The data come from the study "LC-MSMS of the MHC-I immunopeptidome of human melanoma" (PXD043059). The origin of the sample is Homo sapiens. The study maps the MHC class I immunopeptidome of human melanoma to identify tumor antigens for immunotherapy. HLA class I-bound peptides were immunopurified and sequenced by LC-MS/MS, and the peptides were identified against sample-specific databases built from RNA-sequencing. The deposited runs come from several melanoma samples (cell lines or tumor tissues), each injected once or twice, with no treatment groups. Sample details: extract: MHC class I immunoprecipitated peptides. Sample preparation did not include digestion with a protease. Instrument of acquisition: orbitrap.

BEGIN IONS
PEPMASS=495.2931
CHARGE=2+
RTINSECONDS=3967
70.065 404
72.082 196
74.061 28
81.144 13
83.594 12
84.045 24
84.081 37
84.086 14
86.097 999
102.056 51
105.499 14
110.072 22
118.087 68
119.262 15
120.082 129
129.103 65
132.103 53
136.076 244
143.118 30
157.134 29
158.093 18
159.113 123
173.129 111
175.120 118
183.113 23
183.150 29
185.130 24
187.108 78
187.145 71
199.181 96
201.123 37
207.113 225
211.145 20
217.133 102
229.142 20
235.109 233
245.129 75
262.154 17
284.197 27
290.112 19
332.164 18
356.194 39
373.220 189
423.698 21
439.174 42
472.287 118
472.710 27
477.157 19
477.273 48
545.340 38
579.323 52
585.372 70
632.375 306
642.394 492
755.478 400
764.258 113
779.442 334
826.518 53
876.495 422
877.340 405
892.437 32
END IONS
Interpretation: YALGLVPTR
Reliability: 0.99
PTMs: none
Chemical formula: C46H76N12O12
Precursor mass error: +1.1 ppm
Share of listed intensity explained: 55%
Cleavages seen: 7 of 8
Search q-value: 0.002
Taxon: Homo sapiens
Marked peaks: {"y1": 175.120, "y3": 373.220, "y4": 472.287, "y5": 585.372, "y6": 642.394, "y7": 755.478, "y8": 826.518, "b2": 235.109, "y1-NH3": 158.093, "y3-NH3": 356.194, "a2": 207.113, "int. AL-CO": 157.134, "int. AL": 185.130, "int. LGL": 284.197, "imm(P)": 70.065, "imm(V)": 72.082, "imm(T)": 74.061, "imm(L/I)": 86.097, "imm(Y)": 136.076}